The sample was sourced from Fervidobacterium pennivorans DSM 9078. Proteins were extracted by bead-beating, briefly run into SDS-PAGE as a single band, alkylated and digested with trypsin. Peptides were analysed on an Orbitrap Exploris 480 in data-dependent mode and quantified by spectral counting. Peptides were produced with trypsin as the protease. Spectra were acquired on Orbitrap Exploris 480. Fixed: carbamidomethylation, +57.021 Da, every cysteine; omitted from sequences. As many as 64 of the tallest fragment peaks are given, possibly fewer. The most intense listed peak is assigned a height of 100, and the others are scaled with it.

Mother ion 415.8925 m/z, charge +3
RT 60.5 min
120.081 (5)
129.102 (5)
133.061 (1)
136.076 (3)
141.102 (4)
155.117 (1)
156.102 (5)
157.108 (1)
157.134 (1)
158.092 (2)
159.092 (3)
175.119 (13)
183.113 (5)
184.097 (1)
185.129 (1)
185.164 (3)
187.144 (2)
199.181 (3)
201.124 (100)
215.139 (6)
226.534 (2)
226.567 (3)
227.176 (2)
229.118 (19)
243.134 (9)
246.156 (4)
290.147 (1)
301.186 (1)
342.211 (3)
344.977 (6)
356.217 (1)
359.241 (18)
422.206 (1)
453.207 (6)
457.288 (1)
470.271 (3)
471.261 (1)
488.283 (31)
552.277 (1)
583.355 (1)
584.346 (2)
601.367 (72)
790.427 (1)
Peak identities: 175.119 is y1, 290.147 is y2, 453.207 is y3, 552.277 is y4, 157.108 is y1-H2O, 158.092 is y1-NH3, 120.081 is imm F, 136.076 is imm Y
Proposed peptide: KFLGFTVYDR (fairly confident, 90%)
PTMs: none
Mass error: +0.3 ppm
Explained intensity: 9%
Bonds covered: 4 of 9
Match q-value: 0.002
From protein: Monosaccharide ABC transporter ATP-binding protein, CUT2 family (Ferpe_1691, H9UE06)
Protein positions: 391-400
Neutral mass: 1244.656 Da
Order not shown by the fragments: K1-T6